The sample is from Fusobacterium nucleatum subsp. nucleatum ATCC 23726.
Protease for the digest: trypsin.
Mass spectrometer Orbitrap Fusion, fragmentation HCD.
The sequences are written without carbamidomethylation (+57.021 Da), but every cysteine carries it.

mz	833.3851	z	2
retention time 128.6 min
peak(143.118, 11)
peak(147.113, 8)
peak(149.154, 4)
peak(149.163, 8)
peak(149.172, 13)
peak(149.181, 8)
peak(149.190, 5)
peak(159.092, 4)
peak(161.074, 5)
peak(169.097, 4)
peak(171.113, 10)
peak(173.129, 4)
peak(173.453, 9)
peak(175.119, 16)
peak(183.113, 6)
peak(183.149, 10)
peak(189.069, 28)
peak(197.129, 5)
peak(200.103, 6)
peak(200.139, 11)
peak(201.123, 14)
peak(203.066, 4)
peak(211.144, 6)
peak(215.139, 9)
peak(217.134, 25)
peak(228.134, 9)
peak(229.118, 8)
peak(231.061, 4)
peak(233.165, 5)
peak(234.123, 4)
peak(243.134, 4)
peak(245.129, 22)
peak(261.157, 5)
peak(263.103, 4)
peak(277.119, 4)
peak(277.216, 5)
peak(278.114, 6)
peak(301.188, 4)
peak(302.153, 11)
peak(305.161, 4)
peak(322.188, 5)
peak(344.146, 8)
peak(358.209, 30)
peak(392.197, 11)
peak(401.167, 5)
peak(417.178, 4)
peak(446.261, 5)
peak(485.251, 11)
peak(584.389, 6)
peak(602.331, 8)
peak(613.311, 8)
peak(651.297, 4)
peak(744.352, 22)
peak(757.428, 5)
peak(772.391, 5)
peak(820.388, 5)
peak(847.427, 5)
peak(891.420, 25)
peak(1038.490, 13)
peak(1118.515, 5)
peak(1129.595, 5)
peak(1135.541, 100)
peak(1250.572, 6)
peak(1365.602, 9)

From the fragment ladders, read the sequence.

With a charge of 2+, the precursor at m/z 833.3851 amounts to 1664.756 Da as a neutral molecule.

The y ladder begins at 19.018 (water plus a proton) and is read from the C-terminus:
y1 175.119: +156.101 = R
y2 322.188: +147.069 = F
y3 485.251: +163.063 = Y
y4 613.311: +128.060 = Q
y5 744.352: +131.041 = M
y6 891.420: +147.068 = F
y7 1038.490: +147.070 = F
y8 1135.541: +97.051 = P
y9 1250.572: +115.031 = D
The last y ion falls 415.19 short of MH+, which corresponds to residues not identified by this step

Take a proton (1.007) as the start and read the b series from the N-terminus:
b2 189.069: +188.062 = a gap (could be G + M, or S + T, in either order)
b3 302.153: +113.084 = L/I

b 302.153 plus y 1250.572 differs from the neutral mass plus two protons by 114.05 = N

Putting the steps together: {188.062}LNDPFFMQYFR. This is not a full sequence. I and L are not distinguished.

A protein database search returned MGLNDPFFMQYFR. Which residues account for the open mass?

188.062: MG, 188.062 by calculation
The whole peptide comes to 1664.748 Da, against 1664.756 measured.

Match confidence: 99%
Peak labels: 143.118: internal GL-CO, 161.074: a2, 171.113: internal GL, 175.119: y1, 189.069: b2, 200.139: internal LN-CO, 217.134: internal PF-CO, 228.134: internal LN, 245.129: internal PF, 302.153: b3, 305.161: y2-NH3, 322.188: y2, 392.197: internal PFF, 485.251: y3, 613.311: y4, 651.297: internal PFFMQ, 744.352: y5, 891.420: y6, 1038.490: y7, 1118.515: y8-NH3, 1135.541: y8, 1250.572: y9